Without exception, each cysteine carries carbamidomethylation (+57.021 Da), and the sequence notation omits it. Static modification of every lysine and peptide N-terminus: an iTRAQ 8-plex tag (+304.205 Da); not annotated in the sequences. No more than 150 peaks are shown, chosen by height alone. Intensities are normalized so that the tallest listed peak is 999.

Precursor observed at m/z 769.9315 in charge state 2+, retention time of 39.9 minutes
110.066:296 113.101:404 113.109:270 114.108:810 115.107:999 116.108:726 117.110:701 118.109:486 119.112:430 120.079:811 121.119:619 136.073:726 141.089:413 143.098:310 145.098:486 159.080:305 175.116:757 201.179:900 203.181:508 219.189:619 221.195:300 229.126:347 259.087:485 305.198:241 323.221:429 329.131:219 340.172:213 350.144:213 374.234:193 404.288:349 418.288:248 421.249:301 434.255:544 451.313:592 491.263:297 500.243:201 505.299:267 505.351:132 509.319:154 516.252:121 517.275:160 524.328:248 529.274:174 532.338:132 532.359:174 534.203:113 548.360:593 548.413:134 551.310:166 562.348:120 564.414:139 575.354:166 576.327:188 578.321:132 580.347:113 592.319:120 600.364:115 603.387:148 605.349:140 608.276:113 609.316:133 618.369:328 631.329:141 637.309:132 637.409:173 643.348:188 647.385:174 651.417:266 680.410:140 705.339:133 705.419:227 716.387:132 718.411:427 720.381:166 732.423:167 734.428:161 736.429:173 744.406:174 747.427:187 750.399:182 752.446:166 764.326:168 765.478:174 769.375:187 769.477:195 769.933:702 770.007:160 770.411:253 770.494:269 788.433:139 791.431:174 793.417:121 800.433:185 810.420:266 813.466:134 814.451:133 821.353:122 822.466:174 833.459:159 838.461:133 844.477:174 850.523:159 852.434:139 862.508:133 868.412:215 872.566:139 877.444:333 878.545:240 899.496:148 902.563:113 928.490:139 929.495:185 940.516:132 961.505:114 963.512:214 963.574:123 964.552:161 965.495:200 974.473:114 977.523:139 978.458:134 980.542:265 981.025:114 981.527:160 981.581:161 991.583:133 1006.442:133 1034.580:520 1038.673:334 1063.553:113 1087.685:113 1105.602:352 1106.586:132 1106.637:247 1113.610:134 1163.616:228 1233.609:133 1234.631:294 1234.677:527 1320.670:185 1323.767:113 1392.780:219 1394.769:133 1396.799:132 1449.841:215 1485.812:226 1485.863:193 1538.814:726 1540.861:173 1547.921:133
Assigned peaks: y1 (175.116), y3 (421.249), y9 (963.512), y10 (1034.580), y11 (1105.602), b1 (434.255), b2 (505.299), b3 (576.327), b5 (718.411), precursor++ (769.933), tag reporter (113.101), tag reporter (113.109), tag reporter (114.108), tag reporter (115.107), tag reporter (116.108), tag reporter (117.110), tag reporter (118.109), tag reporter (119.112), tag reporter (121.119)
Best candidate: EAAAAALSEFVR
Match probability: 0.90
PTMs: only the fixed ones
Theoretical neutral mass: 1537.8407 Da
Precursor error: +5.0 ppm
Explained intensity: 25%
Source protein: Condensin complex subunit 1 C-terminal domain-containing protein (Ahy_B06g082747, A0A444YNU7)
Precursor neutral mass: 1537.848 Da

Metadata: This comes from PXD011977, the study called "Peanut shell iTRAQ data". The sample was sourced from Arachis hypogaea. Sample conditions: run type: fraction series; material: shell; extract: high-pH reversed-phase peptide fraction; itraq channels: mixed treatment conditions. Enzyme: trypsin. Acquired on TripleTOF 5600.